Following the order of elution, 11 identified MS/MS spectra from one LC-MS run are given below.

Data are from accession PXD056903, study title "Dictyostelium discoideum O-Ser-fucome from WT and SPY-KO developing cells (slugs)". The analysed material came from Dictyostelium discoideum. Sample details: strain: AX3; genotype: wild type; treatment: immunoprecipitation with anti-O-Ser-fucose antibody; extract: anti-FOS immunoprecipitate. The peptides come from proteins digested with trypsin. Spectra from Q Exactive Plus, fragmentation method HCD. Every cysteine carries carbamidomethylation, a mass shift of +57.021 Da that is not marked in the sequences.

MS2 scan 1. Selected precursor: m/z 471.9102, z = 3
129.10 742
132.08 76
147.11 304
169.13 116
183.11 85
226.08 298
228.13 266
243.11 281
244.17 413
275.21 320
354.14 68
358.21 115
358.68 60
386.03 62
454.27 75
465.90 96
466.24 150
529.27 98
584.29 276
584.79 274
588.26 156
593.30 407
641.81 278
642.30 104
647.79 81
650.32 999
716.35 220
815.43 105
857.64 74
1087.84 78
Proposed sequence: INQNQVKDDNPK as its M+1 isotope (very strong)
Mods: none
Share of listed intensity explained: 78%
Cleavages seen: 9 of 11
Protein match: Nuclear pore protein (nup62, Q86IX4)
Residues: 653-664
Species: Dictyostelium discoideum
Assignments: y1-H2O = 129.10, y1 = 147.11, b2 = 228.13, internal-NQ = 243.11, y2 = 244.17, y3 = 358.21, y6 2+ = 358.68, prec-NH3 3+ = 465.90, prec-NH3 3+ isotope = 466.24, y9 2+ = 529.27, y10-H2O 2+ = 584.29, y10-NH3 2+ = 584.79, y5 = 588.26, y10 2+ = 593.30, y11-NH3 2+ = 641.81, y11 2+ = 650.32, y6 = 716.35, y7 = 815.43

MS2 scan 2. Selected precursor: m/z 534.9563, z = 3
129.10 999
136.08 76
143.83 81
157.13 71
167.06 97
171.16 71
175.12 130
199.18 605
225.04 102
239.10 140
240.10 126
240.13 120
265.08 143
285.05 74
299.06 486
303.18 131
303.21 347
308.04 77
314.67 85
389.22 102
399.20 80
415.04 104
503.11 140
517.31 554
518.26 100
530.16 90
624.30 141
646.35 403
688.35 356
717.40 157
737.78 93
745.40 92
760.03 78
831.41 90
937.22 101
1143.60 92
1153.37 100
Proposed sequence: ILKESEANAEVDRK as its M+1 isotope (strong)
Mods: none
Share of listed intensity explained: 53%
Cleavages seen: 6 of 13
Protein match: Heat shock 70 kDa protein, mitochondrial (mhsp70, Q8I0H7)
Residues: 538-551
Species: Dictyostelium discoideum
Assignments: y1-H2O = 129.10, a2 = 199.18, y2 = 303.21, y5-H2O 2+ = 314.67, y4 = 517.31, y11 2+ = 624.30, y5 = 646.35, y12 2+ = 688.35, y6 = 717.40

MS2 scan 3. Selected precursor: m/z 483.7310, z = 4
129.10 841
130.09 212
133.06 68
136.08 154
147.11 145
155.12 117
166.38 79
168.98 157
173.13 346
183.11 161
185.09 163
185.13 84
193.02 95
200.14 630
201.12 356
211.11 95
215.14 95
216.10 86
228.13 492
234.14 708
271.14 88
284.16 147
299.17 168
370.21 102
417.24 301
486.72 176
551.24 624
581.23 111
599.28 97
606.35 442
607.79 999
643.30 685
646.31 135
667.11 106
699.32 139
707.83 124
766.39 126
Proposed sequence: LSTSQEALENEHDKDSK as its M+1 isotope (very strong)
Mods: none
Share of listed intensity explained: 63%
Cleavages seen: 8 of 16
Protein match: RCR-type E3 ubiquitin transferase (DDB_G0284853, Q54P29)
Residues: 2517-2533
Species: Dictyostelium discoideum
Assignments: y1-H2O = 129.10, y1-NH3 = 130.09, y1 = 147.11, a2 = 173.13, b2-H2O = 183.11, internal-AL = 185.13, b2 = 201.12, internal-SQ = 216.10, y2 = 234.14, b3-H2O = 284.16, y8 2+ = 486.72, y9 2+ = 551.24, y10-NH3 2+ = 599.28, y10 2+ = 607.79, y11 2+ = 643.30, b6 = 646.31, y12-NH3 2+ = 699.32, y12 2+ = 707.83

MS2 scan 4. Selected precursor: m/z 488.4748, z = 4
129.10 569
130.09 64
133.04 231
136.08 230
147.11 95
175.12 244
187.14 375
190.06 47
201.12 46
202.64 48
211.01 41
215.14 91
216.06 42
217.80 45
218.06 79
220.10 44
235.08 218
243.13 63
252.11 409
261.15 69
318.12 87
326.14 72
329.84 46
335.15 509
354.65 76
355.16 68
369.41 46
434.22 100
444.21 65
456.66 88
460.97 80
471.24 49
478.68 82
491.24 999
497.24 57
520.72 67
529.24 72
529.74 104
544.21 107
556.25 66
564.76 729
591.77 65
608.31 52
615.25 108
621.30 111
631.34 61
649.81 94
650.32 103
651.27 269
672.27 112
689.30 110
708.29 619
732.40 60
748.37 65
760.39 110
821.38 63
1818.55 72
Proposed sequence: NHYEAGKEQALGCGVCR as its M+2 isotope (very strong)
Mods: only the fixed ones
Share of listed intensity explained: 66%
Cleavages seen: 12 of 16
Protein match: RCR-type E3 ubiquitin transferase (DDB_G0284853, Q54P29)
Residues: 4143-4159
Species: Dictyostelium discoideum
Assignments: imm(C(cam)) = 133.04, imm(Y) = 136.08, y1 = 175.12, internal-GC-CO = 190.06, internal-GC = 218.06, b2-NH3 = 235.08, b2 = 252.11, y2-NH3 = 318.12, y5 2+ = 326.14, y2 = 335.15, y6 2+ = 354.65, y3 = 434.22, y4 = 491.24, b9-NH3 2+ = 520.72, b9 2+ = 529.24, b4 = 544.21, b10-NH3 2+ = 556.25, b10 2+ = 564.76, b5 = 615.25, b11 2+ = 621.30, b12 2+ = 649.81, y5 = 651.27, b6 = 672.27, y6 = 708.29, y7 = 821.38

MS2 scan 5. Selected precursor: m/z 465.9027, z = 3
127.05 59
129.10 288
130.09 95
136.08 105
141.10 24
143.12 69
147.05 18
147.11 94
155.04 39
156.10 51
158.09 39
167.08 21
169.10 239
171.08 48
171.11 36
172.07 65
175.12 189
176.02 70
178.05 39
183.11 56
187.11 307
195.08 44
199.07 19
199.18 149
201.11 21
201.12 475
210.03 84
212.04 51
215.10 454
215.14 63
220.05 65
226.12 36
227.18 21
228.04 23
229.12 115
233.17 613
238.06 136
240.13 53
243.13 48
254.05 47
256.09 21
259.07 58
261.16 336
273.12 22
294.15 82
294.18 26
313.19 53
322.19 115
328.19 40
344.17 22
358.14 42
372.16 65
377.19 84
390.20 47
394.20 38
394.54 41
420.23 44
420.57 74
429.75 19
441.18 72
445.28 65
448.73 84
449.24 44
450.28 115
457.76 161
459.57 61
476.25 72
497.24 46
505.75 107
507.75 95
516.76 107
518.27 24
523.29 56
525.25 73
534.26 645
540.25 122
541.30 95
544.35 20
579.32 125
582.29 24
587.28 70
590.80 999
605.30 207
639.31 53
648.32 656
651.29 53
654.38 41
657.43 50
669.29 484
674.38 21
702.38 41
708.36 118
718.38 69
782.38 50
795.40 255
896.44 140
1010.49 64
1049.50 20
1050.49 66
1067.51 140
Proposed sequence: VDIGNTSEEKFR as its M+1 isotope (very strong)
Mods: none
Share of listed intensity explained: 50%
Cleavages seen: 11 of 11
Protein match: Small COPII coat GTPase SAR1A (sarA, Q559R0)
Residues: 131-142
Species: Dictyostelium discoideum
Assignments: internal-IG-CO = 143.12, y1-NH3 = 158.09, internal-IG = 171.11, internal-GN = 172.07, y1 = 175.12, a2 = 187.11, internal-DI-CO = 201.12, b2 = 215.10, internal-DI = 229.12, internal-GNT = 273.12, y2 = 322.19, b3 = 328.19, y10 3+ = 394.20, y10 3+ isotope = 394.54, y7 2+ = 448.73, y3 = 450.28, prec-H2O 3+ = 459.57, y8-NH3 2+ = 497.24, y8 2+ = 505.75, y9-H2O 2+ = 525.25, y9 2+ = 534.26, y4 = 579.32, b6-H2O = 582.29, y10 2+ = 590.80, y11-H2O 2+ = 639.31, y11 2+ = 648.32, y5 = 708.36, y6 = 795.40, y7 = 896.44, y8 = 1010.49, y9-H2O = 1049.50, y9-NH3 = 1050.49, y9 = 1067.51

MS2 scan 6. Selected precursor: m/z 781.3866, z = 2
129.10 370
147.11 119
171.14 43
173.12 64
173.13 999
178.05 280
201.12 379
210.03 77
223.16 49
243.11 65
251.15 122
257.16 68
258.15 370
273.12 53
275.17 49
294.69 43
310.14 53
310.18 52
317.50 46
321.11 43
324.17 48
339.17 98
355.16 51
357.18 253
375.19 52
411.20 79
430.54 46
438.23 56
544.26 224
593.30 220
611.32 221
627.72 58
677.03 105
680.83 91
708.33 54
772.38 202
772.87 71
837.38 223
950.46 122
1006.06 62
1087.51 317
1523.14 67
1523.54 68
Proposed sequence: TVSSVHLEDGFNQK as its M+1 isotope (very strong)
Mods: none
Share of listed intensity explained: 77%
Cleavages seen: 9 of 13
Protein match: FNIP repeat-containing protein (DDB_G0283195, Q1ZXF9)
Residues: 765-778
Species: Dictyostelium discoideum
Assignments: y1-H2O = 129.10, y1 = 147.11, a2 = 173.13, b2 = 201.12, internal-HL-CO = 223.16, internal-NQ = 243.11, internal-HL = 251.15, y2-H2O = 257.16, y2-NH3 = 258.15, y2 = 275.17, internal-SVH = 324.17, b4-H2O = 357.18, b4 = 375.19, internal-SSVH = 411.20, y9 2+ = 544.26, y5 = 593.30, b6 = 611.32, y12 2+ = 680.83, y6 = 708.33, prec-NH3 2+ = 772.38, y7 = 837.38, y8 = 950.46, y9 = 1087.51

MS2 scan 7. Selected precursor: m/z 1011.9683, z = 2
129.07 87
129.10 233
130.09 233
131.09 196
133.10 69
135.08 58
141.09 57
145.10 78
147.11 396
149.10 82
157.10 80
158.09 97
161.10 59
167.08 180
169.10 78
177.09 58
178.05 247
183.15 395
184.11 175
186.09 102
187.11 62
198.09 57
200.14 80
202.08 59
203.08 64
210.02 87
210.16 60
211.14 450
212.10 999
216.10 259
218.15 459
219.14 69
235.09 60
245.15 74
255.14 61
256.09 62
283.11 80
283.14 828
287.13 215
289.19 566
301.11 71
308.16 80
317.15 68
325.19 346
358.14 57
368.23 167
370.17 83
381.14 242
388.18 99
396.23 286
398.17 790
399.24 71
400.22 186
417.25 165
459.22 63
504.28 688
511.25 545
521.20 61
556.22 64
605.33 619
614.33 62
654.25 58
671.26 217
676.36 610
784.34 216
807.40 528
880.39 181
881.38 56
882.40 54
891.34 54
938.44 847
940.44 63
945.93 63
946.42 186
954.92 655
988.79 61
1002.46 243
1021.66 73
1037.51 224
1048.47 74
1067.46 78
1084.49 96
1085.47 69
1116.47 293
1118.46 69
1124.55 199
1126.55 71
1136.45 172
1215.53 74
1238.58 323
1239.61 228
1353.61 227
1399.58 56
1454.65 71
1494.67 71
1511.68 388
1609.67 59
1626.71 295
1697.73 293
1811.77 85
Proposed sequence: LPNADGTDNSVMMATSQAAK as its M+1 isotope (very strong)
Mods: none
Share of listed intensity explained: 78%
Cleavages seen: 19 of 19
Protein match: Nuclear pore complex protein DDB_G0274915 (DDB_G0274915, Q555D2)
Residues: 363-382
Species: Dictyostelium discoideum
Assignments: y1-H2O = 129.10, y1-NH3 = 130.09, y1 = 147.11, internal-NA-CO = 158.09, a2 = 183.15, internal-PN-CO = 184.11, internal-NA = 186.09, internal-SQ-H2O = 198.09, y2-H2O = 200.14, internal-NS = 202.08, internal-MA = 203.08, b2 = 211.14, internal-PN = 212.10, internal-SQ = 216.10, y2 = 218.15, internal-PNA = 283.14, internal-SQA = 287.13, y3 = 289.19, internal-NAD = 301.11, b3-NH3 = 308.16, internal-TSQ = 317.15, b3 = 325.19, internal-NADG = 358.14, a4 = 368.23, internal-ATSQ = 388.18, b4 = 396.23, internal-PNAD = 398.17, y4-NH3 = 400.22, y4 = 417.25, y5 = 504.28, b5 = 511.25, y6 = 605.33, y7 = 676.36, b8 = 784.34, y8 = 807.40, y9 = 938.44, y19-H2O 2+ = 945.93, y19-NH3 2+ = 946.42, y19 2+ = 954.92, prec-H2O 2+ = 1002.46, y10 = 1037.51, b11-NH3 = 1067.46, b11 = 1084.49, y11 = 1124.55, b12 = 1215.53, y12 = 1238.58, y13 = 1353.61, b14-H2O = 1399.58, y14 = 1454.65, y15-NH3 = 1494.67, y15 = 1511.68, y16-NH3 = 1609.67, y16 = 1626.71, y17 = 1697.73, y18 = 1811.77

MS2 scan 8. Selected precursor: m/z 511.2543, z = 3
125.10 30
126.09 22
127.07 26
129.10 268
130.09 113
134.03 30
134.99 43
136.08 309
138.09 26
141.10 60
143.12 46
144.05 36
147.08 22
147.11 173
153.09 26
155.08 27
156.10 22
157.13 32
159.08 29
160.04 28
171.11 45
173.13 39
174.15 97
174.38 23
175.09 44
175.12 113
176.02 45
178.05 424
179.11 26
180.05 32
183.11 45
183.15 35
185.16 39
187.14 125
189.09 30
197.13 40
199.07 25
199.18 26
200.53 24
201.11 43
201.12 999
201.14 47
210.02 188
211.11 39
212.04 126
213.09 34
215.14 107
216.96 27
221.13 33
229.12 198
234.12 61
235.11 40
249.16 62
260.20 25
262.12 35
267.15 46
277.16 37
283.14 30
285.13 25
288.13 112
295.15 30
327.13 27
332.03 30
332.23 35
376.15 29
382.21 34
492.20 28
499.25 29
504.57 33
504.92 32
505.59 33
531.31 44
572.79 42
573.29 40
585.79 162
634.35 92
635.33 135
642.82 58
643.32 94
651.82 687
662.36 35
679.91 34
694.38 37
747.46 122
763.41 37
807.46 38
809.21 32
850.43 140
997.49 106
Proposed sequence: DLGTFFSESTNGKK as its M+1 isotope (very strong)
Mods: none
Share of listed intensity explained: 42%
Cleavages seen: 6 of 13
Protein match: Tubulin alpha chain (tubA, P32255)
Residues: 53-66
Species: Dictyostelium discoideum
Assignments: y1-H2O = 129.10, y1-NH3 = 130.09, y1 = 147.11, a2 = 201.12, b2-H2O = 211.11, b2 = 229.12, y3 = 332.23, y9 2+ = 499.25, prec-H2O 3+ = 504.92, y6 = 634.35, y12-H2O 2+ = 642.82, y12-H2O 2+ isotope = 643.32, y12 2+ = 651.82, y8 = 850.43, y9 = 997.49

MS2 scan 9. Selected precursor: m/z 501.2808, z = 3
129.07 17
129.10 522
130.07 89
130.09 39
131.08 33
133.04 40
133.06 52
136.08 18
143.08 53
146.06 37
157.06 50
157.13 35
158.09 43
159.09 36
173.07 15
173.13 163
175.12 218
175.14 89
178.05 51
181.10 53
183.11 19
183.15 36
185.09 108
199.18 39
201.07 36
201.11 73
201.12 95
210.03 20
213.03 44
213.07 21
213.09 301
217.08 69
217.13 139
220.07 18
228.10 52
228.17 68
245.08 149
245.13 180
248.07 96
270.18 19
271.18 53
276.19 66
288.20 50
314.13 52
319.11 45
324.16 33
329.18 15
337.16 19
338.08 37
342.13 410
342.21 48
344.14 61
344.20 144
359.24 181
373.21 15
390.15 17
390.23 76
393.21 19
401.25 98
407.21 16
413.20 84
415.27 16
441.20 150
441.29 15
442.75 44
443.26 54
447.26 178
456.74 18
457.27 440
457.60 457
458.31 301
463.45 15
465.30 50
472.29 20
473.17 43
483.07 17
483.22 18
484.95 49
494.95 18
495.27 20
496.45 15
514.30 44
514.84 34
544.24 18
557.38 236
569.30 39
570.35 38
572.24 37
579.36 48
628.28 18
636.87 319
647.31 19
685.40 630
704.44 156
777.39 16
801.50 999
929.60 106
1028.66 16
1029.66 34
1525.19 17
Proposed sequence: MPDEVKPFVVAIR as its M+1 isotope (very strong)
Mods: none
Share of listed intensity explained: 71%
Cleavages seen: 12 of 12
Protein match: Transportin (tnpo, Q55CQ7)
Residues: 775-787
Species: Dictyostelium discoideum
Assignments: y1-NH3 = 158.09, y1 = 175.12, internal-PD-CO = 185.09, a2 = 201.11, internal-PD = 213.09, internal-DE-CO = 217.08, internal-PF-CO = 217.13, internal-VK = 228.17, internal-DE = 245.08, internal-PF = 245.13, internal-VVA = 270.18, y2-NH3 = 271.18, y2 = 288.20, internal-PDE = 342.13, y3-NH3 = 342.21, internal-DEV = 344.14, internal-PFV = 344.20, y3 = 359.24, y7 2+ = 401.25, internal-PDEV = 441.20, y4-NH3 = 441.29, internal-PFVV = 443.26, y12 3+ = 457.27, y12 3+ isotope = 457.60, y4 = 458.31, y8 2+ = 465.30, internal-VKPF = 472.29, b4 = 473.17, prec-H2O 3+ = 494.95, prec-NH3 3+ = 495.27, internal-PFVVA = 514.30, y9 2+ = 514.84, a5 = 544.24, y5 = 557.38, internal-PDEVK = 569.30, y10-H2O 2+ = 570.35, b5 = 572.24, y10 2+ = 579.36, y11 2+ = 636.87, y12 2+ = 685.40, y6 = 704.44, y7 = 801.50, y8 = 929.60, y9 = 1028.66, y9 isotope = 1029.66

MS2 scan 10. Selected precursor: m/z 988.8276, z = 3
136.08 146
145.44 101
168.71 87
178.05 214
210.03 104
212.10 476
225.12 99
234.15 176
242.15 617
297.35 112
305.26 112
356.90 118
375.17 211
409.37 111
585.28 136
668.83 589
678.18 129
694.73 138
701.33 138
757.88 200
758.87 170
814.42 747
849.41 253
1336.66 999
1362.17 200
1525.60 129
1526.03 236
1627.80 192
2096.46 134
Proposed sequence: IQCYSSNQHLGIIIPNYLNVCEISK as its M+1 isotope (strong)
Mods: only the fixed ones
Share of listed intensity explained: 66%
Cleavages seen: 6 of 24
Protein match: RCR-type E3 ubiquitin transferase (DDB_G0284853, Q54P29)
Residues: 875-899
Species: Dictyostelium discoideum
Assignments: imm(Y) = 136.08, internal-PN = 212.10, b2-NH3 = 225.12, y2 = 234.15, b2 = 242.15, internal-PNY = 375.17, y11 2+ = 668.83, b12 2+ = 701.33, b13 2+ = 757.88, b14 2+ = 814.42, y7 = 849.41, y11 = 1336.66

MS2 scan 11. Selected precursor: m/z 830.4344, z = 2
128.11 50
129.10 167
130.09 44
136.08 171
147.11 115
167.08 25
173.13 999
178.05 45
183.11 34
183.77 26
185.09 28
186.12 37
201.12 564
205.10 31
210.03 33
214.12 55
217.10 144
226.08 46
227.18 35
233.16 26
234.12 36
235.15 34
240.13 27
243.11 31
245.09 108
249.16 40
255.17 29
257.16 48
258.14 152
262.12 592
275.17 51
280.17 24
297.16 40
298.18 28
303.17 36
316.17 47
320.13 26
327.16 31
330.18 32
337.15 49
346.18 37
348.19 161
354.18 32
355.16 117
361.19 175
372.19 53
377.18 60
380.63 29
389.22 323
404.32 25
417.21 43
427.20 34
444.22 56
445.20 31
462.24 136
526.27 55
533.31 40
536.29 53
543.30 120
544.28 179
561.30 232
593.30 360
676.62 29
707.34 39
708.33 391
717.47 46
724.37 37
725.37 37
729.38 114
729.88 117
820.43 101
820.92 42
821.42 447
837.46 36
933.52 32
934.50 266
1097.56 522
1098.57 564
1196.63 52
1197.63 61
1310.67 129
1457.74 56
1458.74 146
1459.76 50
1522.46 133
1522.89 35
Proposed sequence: TVFNVYLLDGFNQK as its M+2 isotope (very strong)
Mods: none
Share of listed intensity explained: 84%
Cleavages seen: 12 of 13
Protein match: FNIP repeat-containing protein (DDB_G0283195, Q1ZXF9)
Residues: 597-610
Species: Dictyostelium discoideum
Assignments: y1-H2O = 129.10, y1-NH3 = 130.09, imm(Y) = 136.08, y1 = 147.11, a2 = 173.13, b2-H2O = 183.11, internal-NV-CO = 186.12, b2 = 201.12, internal-GF = 205.10, internal-NV = 214.12, internal-LL = 227.18, internal-FN-CO = 234.12, internal-NQ = 243.11, y2-H2O = 257.16, y2-NH3 = 258.14, internal-FN = 262.12, y2 = 275.17, internal-DGF = 320.13, b3-H2O = 330.18, b3 = 348.19, internal-VFN = 361.19, y3-NH3 = 372.19, internal-NVY = 377.18, y3 = 389.22, b4-H2O = 444.22, b4-NH3 = 445.20, b4 = 462.24, a5 = 533.31, y4 = 536.29, b5-H2O = 543.30, b5-NH3 = 544.28, b5 = 561.30, y5 = 593.30, b6-NH3 = 707.34, y6 = 708.33, b6 = 724.37, b6 isotope = 725.37, y12 2+ = 729.38, y12 2+ isotope = 729.88, prec-H2O 2+ = 820.43, prec-NH3 2+ = 820.92, y7 = 821.42, b7 = 837.46, b8-NH3 = 933.52, y8 = 934.50, y9 = 1097.56, y9 isotope = 1098.57, y10 = 1196.63, y10 isotope = 1197.63, y11 = 1310.67, y12 = 1457.74, y12 isotope = 1458.74